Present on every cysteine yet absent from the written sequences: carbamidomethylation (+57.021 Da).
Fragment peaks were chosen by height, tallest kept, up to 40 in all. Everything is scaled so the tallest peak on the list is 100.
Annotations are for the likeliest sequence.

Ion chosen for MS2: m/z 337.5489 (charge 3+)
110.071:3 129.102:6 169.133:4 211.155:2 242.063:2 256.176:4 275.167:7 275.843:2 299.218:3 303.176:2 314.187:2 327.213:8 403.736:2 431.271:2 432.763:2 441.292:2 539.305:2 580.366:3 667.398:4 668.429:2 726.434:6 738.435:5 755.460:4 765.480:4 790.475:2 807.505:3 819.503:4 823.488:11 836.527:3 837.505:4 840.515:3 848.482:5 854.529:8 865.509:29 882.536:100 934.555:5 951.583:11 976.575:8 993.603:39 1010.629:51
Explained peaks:
y4: 431.271
y7 +APR: 755.460
y8 +V: 854.529
b2 +RV: 256.176
b3 +A: 327.213
b5 +PR: 580.366
b7 +AR: 807.505
b8^2+ +G: 432.763
y1-H2O: 129.102
y6-NH3: 667.398
y7-NH3: 738.435
y8-NH3: 837.505
b7-NH3: 790.475
a3: 299.218
p: 1010.629
Ranking:
#1 RVAPRARGK (fairly high)
Modifications: none
Elemental formula: C42H79N19O10
Intensity explained: 30%
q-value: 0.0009
Protein: Proliferation marker protein Ki-67 (MKI67, P46013)
Observed mass: 1009.625 Da
Order taken from the database: P4-R5, A6-R7

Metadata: Organism(s): Homo sapiens. Take into account that no protease digestion was applied to these peptides. Analysis was carried out on Orbitrap Fusion Lumos.